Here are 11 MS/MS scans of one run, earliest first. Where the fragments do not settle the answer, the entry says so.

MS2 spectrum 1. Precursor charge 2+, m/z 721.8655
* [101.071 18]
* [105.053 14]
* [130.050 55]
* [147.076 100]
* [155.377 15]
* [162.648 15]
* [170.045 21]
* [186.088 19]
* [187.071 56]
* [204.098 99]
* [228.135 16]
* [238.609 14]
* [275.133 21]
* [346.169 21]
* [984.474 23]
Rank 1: INQANESAGVLAAGQ (prob. 90%)
PTMs: none
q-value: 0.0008
Interpreted peaks:
m/z 147.076: y1
m/z 204.098: y2
m/z 187.071: y2-NH3
m/z 130.050: y1-NH3
m/z 984.474: b10
m/z 346.169: y4
m/z 275.133: y3
m/z 186.088: y2-H2O
m/z 101.071: imm. Q
m/z 228.135: b2

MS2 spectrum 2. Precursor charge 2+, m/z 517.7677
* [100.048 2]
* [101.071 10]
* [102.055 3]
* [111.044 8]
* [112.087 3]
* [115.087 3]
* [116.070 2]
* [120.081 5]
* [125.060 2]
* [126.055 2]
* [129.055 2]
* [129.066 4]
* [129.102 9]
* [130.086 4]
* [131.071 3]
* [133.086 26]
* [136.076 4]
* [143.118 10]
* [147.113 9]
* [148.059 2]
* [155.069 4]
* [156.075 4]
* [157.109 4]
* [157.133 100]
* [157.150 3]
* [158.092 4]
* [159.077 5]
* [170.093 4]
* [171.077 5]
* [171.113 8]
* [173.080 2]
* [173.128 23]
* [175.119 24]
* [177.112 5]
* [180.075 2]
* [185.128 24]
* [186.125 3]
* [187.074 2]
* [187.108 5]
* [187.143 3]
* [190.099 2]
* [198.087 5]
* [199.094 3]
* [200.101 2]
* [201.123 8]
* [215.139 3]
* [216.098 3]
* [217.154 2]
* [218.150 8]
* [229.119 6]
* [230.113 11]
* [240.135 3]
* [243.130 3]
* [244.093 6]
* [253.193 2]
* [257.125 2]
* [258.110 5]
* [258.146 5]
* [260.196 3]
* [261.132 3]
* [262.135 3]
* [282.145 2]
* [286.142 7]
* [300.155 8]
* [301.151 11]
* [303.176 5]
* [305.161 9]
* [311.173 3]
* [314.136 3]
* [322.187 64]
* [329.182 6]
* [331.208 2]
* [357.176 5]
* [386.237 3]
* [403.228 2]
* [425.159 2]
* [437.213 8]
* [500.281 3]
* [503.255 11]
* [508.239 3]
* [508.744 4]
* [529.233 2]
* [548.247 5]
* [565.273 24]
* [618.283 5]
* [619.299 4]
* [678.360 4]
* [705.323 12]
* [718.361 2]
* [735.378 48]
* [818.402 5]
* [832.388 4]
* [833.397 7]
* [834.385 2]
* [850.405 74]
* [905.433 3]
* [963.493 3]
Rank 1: ALDGIQDFR (prob. 99%)
PTMs: none
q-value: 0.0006
Interpreted peaks:
m/z 157.133: a2
m/z 850.405: y7
m/z 322.187: y2
m/z 735.378: y6
m/z 175.119: y1
m/z 565.273: y4
m/z 185.128: b2
m/z 143.118: int. GI-CO
m/z 101.071: imm. Q
m/z 305.161: y2-NH3
m/z 171.113: int. GI
m/z 201.123: int. LD-CO
m/z 300.155: b3
m/z 437.213: y3
m/z 286.142: int. LDG
m/z 229.119: int. LD
m/z 329.182: a4
m/z 244.093: int. QD
m/z 548.247: y4-NH3
m/z 357.176: b4
m/z 120.081: imm. F
m/z 832.388: y7-H2O
m/z 678.360: y5
m/z 158.092: y1-NH3
m/z 157.109: y1-H2O
m/z 963.493: y8
m/z 216.098: int. QD-CO
m/z 112.087: imm. R-NH3
m/z 282.145: b3-H2O

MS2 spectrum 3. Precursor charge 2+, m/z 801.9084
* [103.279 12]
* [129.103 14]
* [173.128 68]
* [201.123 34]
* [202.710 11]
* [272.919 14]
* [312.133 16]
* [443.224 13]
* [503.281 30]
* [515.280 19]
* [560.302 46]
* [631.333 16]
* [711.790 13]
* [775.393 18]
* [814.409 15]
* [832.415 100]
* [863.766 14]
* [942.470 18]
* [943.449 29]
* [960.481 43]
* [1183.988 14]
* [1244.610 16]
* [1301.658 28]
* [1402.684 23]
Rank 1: SLTGGGGLQGGSAGPSTAK (prob. 99%)
PTMs: none
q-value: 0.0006
Interpreted peaks:
m/z 832.415: y10
m/z 173.128: a2
m/z 560.302: y6
m/z 960.481: y11
m/z 201.123: b2
m/z 503.281: y5
m/z 943.449: y11-NH3
m/z 1301.658: y16
m/z 1402.684: y17
m/z 942.470: y11-H2O
m/z 775.393: y9
m/z 1244.610: y15
m/z 631.333: y7
m/z 814.409: y10-H2O
m/z 129.103: y1-H2O

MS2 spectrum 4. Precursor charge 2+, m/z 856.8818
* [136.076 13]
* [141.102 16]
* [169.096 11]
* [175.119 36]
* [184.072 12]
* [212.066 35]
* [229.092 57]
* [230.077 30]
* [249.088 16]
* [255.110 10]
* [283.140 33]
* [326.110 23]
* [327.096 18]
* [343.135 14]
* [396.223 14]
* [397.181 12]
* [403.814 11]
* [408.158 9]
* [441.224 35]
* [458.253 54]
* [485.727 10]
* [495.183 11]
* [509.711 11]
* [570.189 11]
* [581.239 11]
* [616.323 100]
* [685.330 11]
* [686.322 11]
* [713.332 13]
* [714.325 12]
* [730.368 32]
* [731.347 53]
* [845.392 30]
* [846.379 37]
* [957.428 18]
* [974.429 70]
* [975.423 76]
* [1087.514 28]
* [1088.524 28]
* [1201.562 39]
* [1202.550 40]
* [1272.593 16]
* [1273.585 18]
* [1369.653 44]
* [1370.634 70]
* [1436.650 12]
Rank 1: NNN[+0.9840]PANIEDNGTPWR (prob. 65%); or NN[+0.9840]NPANIEDNGTPWR (prob. 10%); or NNNPAN[+0.9840]IEDNGTPWR (prob. 5%); or NNNPANIEDN[+0.9840]GTPWR (prob. 5%)
Interpreted peaks (first sequence):
m/z 616.323: y5
m/z 974.429: y8
m/z 229.092: b2
m/z 458.253: y3
m/z 1369.653: y12
m/z 1201.562: y10
m/z 175.119: y1
m/z 212.066: b2-NH3
m/z 441.224: y3-NH3
m/z 283.140: int. PAN
m/z 730.368: y6
m/z 230.077: int. NN[+0.9840]
m/z 845.392: y7
m/z 1088.524: y9 M+1
m/z 1087.514: y9
m/z 326.110: b3-H2O
m/z 327.096: b3-NH3
m/z 141.102: int. PA-CO
m/z 1272.593: y11
m/z 396.223: int. PANI
m/z 713.332: y6-NH3
m/z 169.096: int. PA
m/z 685.330: y12(2+)
m/z 495.183: b5-NH3

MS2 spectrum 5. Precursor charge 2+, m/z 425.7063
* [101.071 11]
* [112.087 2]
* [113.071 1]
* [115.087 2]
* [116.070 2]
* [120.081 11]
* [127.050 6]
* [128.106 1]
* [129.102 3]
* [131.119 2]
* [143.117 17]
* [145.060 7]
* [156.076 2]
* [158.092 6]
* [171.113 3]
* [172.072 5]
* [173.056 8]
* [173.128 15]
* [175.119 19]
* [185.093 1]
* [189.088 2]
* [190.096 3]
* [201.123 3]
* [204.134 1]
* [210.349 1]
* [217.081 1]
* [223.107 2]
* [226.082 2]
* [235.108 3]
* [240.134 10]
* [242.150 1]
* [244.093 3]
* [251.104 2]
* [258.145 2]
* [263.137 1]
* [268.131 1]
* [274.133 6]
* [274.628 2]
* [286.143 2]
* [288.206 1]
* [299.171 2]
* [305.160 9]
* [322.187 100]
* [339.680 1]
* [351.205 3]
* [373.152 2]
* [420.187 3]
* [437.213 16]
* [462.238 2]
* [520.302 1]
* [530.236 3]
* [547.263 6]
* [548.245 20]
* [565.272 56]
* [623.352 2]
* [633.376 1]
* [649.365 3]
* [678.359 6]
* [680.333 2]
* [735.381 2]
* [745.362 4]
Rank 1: DGIQDFR (prob. 99%)
PTMs: none
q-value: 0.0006
Interpreted peaks:
m/z 322.187: y2
m/z 565.272: y4
m/z 548.245: y4-NH3
m/z 175.119: y1
m/z 143.117: int. GI-CO
m/z 437.213: y3
m/z 101.071: imm. Q
m/z 120.081: imm. F
m/z 305.160: y2-NH3
m/z 173.056: b2
m/z 145.060: a2
m/z 274.133: y4-H2O(2+)
m/z 158.092: y1-NH3
m/z 678.359: y5
m/z 547.263: y4-H2O
m/z 244.093: int. QD
m/z 171.113: int. GI
m/z 420.187: y3-NH3
m/z 258.145: a3
m/z 299.171: int. GIQ
m/z 735.381: y6
m/z 286.143: b3
m/z 112.087: imm. R-NH3
m/z 274.628: y4-NH3(2+)
m/z 268.131: b3-H2O
m/z 339.680: y5(2+)
m/z 242.150: int. IQ

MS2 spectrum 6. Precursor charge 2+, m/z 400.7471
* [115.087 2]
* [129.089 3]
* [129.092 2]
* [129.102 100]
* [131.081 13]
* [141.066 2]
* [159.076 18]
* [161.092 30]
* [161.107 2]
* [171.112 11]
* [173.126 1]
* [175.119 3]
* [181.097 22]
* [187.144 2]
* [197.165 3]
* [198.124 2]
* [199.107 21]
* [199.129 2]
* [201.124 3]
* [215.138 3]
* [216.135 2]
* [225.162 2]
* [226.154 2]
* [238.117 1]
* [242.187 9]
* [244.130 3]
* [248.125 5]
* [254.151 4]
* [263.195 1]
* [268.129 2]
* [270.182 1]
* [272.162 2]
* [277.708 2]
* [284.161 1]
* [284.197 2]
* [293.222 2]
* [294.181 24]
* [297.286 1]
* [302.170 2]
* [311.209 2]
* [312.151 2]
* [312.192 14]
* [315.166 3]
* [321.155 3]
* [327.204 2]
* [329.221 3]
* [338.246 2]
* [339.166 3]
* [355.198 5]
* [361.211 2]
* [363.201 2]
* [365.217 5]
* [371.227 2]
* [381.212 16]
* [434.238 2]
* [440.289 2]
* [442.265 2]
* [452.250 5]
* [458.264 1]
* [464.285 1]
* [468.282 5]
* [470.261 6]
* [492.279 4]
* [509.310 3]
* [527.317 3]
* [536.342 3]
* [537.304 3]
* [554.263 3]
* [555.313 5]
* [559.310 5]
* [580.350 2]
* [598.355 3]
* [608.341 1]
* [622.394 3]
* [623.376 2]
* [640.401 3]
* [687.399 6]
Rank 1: LKPTLSAA (prob. 95%)
PTMs: none
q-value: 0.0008
Interpreted peaks:
m/z 161.092: y2
m/z 312.192: b6-NH3(2+)
m/z 242.187: b2
m/z 687.399: y7
m/z 559.310: y6
m/z 248.125: y3
m/z 640.401: b6
m/z 622.394: b6-H2O
m/z 536.342: b5-NH3
m/z 225.162: b2-NH3
m/z 361.211: y4
m/z 440.289: b4
m/z 623.376: b6-NH3

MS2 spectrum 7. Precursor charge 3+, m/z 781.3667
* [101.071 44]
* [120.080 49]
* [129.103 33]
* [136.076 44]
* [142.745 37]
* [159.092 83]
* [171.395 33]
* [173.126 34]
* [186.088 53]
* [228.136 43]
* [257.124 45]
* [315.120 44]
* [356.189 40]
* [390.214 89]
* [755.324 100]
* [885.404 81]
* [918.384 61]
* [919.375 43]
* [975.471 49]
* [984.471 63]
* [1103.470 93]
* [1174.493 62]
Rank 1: INQANESAGVLAAGQYFCDGWK (prob. 90%)
PTMs: none
Interpreted peaks:
m/z 755.324: y6
m/z 1103.470: y9
m/z 390.214: y3
m/z 159.092: imm. W
m/z 885.404: b9
m/z 984.471: b10
m/z 1174.493: y10
m/z 918.384: y7
m/z 186.088: int. AN
m/z 120.080: imm. F
m/z 257.124: int. AGQ
m/z 101.071: imm. Q
m/z 136.076: imm. Y
m/z 228.136: b2
m/z 356.189: b3
m/z 129.103: y1-H2O

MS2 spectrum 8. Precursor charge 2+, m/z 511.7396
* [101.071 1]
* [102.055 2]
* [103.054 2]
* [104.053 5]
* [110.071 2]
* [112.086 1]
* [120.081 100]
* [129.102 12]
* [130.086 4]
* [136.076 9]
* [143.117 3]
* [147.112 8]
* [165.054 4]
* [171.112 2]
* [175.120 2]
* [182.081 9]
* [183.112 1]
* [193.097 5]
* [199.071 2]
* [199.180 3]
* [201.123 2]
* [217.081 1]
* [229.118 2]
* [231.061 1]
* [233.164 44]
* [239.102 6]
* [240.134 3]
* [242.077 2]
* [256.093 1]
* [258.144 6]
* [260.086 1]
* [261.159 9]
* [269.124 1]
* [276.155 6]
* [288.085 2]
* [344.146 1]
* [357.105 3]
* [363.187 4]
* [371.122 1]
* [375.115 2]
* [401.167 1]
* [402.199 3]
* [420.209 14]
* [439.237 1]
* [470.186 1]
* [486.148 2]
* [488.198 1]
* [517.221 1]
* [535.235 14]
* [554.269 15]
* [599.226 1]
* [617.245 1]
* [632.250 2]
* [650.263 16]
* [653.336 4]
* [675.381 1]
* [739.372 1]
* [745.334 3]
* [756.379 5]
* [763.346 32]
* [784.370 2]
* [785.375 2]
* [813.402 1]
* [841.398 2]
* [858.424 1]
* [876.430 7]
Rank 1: RGPQDVMGY (prob. 75%); or none of these (prob. 25%)
Interpreted peaks:
m/z 554.269: b5
m/z 136.076: imm. Y
m/z 182.081: y1
m/z 239.102: y2
m/z 104.053: imm. M
m/z 756.379: a7
m/z 653.336: b6
m/z 784.370: b7
m/z 841.398: b8
m/z 101.071: imm. Q
m/z 439.237: b4
m/z 813.402: a8
m/z 269.124: b5-NH3(2+)
m/z 112.086: imm. R-NH3

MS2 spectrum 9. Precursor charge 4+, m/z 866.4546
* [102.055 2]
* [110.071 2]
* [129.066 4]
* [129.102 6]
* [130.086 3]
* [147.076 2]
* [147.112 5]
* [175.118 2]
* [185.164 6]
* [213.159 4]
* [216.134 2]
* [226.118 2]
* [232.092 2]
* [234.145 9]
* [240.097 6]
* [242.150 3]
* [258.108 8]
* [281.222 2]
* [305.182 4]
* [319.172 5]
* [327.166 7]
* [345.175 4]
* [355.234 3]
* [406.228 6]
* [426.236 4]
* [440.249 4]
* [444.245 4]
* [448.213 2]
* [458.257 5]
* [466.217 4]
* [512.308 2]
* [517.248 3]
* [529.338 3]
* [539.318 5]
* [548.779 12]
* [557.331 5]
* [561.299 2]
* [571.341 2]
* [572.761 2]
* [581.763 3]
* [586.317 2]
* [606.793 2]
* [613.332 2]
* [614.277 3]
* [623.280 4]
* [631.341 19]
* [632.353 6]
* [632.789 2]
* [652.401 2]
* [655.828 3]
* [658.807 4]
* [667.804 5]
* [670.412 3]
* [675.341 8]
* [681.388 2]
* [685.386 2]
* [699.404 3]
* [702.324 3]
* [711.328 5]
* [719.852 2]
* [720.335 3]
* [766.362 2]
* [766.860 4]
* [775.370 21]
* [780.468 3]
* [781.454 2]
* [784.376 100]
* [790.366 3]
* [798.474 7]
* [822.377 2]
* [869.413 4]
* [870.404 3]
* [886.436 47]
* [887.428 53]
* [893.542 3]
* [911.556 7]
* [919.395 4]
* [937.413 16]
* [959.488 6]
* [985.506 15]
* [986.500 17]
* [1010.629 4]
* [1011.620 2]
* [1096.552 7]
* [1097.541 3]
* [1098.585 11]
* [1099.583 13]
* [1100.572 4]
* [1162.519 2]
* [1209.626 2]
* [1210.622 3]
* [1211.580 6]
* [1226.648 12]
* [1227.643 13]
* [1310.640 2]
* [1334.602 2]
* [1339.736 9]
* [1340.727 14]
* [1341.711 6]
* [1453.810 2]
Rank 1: AGGSGAEVYIDADGFRLVSGSILQLVPNNLESGR at M+1 (prob. 80%); or AGGSGAEVYIDADGFRLVSGSILQLVPN[+0.9840]NLESGR (prob. 5%); or none of these (prob. 15%)
Interpreted peaks (first sequence):
m/z 887.428: b10-H2O
m/z 886.436: y8
m/z 985.506: y9
m/z 1099.583: y10 M+1
m/z 1227.643: y11 M+1
m/z 1226.648: y11
m/z 1098.585: y10
m/z 1339.736: y12
m/z 675.341: y6
m/z 258.108: int. GAE
m/z 240.097: int. GAE-H2O
m/z 319.172: y3
m/z 129.066: b2
m/z 869.413: y8-NH3
m/z 345.175: int. SGSI
m/z 1210.622: y11-NH3 M+1
m/z 355.234: int. ILQ
m/z 1209.626: y11-NH3
m/z 102.055: imm. E
m/z 561.299: y5
m/z 448.213: y4
m/z 175.118: y1
m/z 232.092: int. SGS

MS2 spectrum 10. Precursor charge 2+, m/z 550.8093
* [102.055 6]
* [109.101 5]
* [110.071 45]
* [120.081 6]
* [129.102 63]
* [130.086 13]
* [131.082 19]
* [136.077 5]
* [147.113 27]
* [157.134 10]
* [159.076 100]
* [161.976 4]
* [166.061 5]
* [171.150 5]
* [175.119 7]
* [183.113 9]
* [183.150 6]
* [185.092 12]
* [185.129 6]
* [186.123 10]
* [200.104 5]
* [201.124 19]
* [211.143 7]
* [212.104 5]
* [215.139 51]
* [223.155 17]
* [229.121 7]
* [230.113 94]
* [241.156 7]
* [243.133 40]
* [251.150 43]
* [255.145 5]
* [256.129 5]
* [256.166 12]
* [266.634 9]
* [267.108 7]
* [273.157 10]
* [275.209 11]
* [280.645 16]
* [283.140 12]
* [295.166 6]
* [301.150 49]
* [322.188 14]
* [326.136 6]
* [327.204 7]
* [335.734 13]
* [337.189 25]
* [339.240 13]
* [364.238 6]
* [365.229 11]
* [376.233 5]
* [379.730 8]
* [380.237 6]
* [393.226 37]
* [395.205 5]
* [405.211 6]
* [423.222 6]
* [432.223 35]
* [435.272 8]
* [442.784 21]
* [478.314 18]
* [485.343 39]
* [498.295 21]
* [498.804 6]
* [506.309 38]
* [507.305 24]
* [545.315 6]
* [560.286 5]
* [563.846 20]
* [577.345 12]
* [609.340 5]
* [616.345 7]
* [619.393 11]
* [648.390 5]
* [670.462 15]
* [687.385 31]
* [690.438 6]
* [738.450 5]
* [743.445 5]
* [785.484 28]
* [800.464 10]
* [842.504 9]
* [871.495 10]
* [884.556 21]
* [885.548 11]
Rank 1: TGAAIAAIHIY (prob. 99%)
PTMs: none
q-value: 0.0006
Interpreted peaks:
m/z 159.076: b2
m/z 230.113: b3
m/z 301.150: b4
m/z 110.071: imm. H
m/z 393.226: int. AAIH
m/z 432.223: y3
m/z 687.385: y6
m/z 131.082: a2
m/z 322.188: int. AIH
m/z 283.140: b4-H2O
m/z 256.166: int. AAI
m/z 871.495: y8
m/z 800.464: y7
m/z 273.157: a4
m/z 435.272: int. AIHI
m/z 327.204: int. AAIA
m/z 616.345: y5
m/z 545.315: y4
m/z 295.166: y2
m/z 212.104: b3-H2O
m/z 200.104: int. GAA
m/z 136.077: imm. Y

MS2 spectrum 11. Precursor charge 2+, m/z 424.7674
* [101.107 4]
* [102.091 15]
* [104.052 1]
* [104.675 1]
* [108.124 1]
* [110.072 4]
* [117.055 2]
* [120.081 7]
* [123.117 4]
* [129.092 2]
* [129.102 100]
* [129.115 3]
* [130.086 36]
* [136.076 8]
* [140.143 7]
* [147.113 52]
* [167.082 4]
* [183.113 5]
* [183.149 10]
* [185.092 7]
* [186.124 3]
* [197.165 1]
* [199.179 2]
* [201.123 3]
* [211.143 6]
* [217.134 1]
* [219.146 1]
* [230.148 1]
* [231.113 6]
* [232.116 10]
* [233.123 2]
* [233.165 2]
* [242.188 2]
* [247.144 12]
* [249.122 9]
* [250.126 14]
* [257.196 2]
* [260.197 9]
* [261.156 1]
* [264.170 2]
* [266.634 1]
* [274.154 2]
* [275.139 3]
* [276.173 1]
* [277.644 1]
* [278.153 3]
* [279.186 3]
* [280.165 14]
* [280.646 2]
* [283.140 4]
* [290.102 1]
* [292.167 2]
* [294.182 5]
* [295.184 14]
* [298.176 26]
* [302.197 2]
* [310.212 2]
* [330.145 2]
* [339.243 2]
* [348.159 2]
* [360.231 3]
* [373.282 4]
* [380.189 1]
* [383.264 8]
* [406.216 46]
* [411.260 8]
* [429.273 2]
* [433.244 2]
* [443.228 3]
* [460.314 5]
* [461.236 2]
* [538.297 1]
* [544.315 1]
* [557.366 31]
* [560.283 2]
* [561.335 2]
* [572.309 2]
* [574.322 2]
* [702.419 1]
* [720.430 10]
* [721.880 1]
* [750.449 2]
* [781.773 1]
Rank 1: KYPSLIK (prob. 99%)
PTMs: none
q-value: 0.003
Interpreted peaks:
m/z 129.102: y1-H2O
m/z 147.113: y1
m/z 130.086: y1-NH3
m/z 557.366: y5
m/z 298.176: int. PSL
m/z 280.165: int. PSL-H2O
m/z 720.430: y6
m/z 260.197: y2
m/z 136.076: imm. Y
m/z 411.260: int. PSLI
m/z 460.314: y4
m/z 101.107: a1
m/z 373.282: y3
m/z 279.186: y5(2+)
m/z 275.139: b2-NH3
m/z 274.154: b2-H2O
m/z 292.167: b2
m/z 242.188: y2-H2O
m/z 572.309: b5-NH3
m/z 264.170: a2
m/z 702.419: b6

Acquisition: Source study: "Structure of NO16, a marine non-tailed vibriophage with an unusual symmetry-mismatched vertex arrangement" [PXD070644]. Organisms in this study: Vibrio anguillarum and Elsinorevirus NO16. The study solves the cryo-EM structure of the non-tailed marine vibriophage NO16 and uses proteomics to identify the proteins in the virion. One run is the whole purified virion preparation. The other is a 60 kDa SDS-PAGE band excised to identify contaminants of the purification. The digestion used trypsin. Acquired on Orbitrap Exploris 240 with HCD.